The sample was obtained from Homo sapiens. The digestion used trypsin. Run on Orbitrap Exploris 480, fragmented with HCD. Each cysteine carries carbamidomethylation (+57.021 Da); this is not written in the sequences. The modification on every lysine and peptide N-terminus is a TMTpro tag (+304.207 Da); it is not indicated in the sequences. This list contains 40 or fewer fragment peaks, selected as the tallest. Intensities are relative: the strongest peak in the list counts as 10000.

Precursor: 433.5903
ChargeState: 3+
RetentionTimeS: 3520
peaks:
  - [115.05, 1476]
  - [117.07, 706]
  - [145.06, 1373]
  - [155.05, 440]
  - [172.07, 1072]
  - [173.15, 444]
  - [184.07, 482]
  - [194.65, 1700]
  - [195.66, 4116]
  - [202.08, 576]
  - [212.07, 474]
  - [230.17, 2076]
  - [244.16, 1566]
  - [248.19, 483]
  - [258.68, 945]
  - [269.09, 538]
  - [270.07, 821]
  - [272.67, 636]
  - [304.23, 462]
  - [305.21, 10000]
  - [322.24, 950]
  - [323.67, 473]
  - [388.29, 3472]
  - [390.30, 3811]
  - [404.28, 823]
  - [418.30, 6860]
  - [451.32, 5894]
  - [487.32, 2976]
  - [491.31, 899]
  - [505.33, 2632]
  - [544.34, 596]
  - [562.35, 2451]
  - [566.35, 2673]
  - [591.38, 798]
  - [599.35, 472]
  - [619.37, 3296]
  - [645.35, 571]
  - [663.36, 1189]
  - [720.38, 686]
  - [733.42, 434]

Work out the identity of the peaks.
451.32 -> y1; 566.35 -> y2; 418.30 -> b1; 505.33 -> b2; 562.35 -> b3; 619.37 -> b4; 733.42 -> b5; 663.36 -> y3-NH3; 720.38 -> y4-NH3; 487.32 -> b2-H2O; 544.34 -> b3-H2O; 390.30 -> a1; 591.38 -> a4; 115.05 -> int(GG); 117.07 -> int(SG-CO); 145.06 -> int(SG); 172.07 -> int(GN); 184.07 -> int(SGG-H2O); 202.08 -> int(SGG); 305.21 -> intact tag

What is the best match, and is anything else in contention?
1. ISGGNDK (99%)

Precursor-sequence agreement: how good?
Calculated m/z: 433.5902; error: +0.3 ppm.

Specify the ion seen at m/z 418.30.
Peak at m/z 418.30, assigned b1: the first residue (I), charge 1+.